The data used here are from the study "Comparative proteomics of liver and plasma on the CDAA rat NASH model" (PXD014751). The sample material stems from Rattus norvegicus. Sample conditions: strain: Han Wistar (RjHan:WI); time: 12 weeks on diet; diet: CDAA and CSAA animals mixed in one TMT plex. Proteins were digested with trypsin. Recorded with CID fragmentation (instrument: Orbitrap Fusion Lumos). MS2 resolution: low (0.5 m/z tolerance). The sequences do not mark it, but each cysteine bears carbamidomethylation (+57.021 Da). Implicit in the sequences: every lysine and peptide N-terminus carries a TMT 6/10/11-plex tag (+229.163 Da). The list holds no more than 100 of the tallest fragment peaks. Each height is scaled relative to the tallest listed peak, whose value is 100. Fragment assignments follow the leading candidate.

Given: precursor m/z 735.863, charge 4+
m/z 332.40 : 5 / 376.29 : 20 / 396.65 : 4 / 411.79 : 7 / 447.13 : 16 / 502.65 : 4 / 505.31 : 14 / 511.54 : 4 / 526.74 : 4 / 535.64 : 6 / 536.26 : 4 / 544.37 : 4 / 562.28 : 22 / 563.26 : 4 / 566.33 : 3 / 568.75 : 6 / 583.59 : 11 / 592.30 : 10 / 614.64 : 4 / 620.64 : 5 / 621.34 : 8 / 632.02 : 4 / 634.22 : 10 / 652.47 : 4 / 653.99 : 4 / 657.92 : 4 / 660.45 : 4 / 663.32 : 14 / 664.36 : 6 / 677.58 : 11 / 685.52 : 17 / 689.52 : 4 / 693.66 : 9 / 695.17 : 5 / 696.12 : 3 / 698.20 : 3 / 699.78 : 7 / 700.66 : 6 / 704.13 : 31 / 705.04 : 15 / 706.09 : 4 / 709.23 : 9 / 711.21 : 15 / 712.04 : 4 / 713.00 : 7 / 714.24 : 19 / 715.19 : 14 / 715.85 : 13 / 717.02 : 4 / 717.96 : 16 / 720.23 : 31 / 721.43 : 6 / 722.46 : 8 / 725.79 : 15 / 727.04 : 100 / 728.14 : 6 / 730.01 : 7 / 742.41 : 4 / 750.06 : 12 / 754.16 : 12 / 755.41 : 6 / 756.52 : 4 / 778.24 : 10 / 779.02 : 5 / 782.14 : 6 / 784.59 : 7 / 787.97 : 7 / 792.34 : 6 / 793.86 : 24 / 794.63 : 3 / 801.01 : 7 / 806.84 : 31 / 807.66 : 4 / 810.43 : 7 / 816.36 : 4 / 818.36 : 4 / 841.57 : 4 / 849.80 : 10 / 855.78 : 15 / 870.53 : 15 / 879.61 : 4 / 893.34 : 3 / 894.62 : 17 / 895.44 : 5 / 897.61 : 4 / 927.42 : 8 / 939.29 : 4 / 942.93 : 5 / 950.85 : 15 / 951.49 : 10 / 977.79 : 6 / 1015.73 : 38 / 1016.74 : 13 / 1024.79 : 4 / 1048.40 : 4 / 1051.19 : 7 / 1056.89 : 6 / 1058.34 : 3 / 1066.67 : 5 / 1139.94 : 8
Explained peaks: 1015.73: b15++, 562.28: y3, 376.29: y1, 685.52: b10++, 894.62: b13++, 870.53: y13-H2O++, 950.85: b14++, 663.32: y4, 505.31: y2, 750.06: b11++, 592.30: b8++, 810.43: y5, 664.36: y4 13C, 563.26: y3 13C
Best hit: VIHNEFTLGEECELETM(ox)TGEK
Match confidence: 0.99
Modified residues: oxidation on M17
Molecular formula: C120[13C]8H204N28[15N]2O44S2
Theoretical neutral mass: 2939.4298 Da
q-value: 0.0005
Protein: Fatty acid-binding protein, liver (Fabp1, P02692)
Position in protein: 58-78
Organism: Rattus norvegicus
Measured neutral mass: 2939.423 Da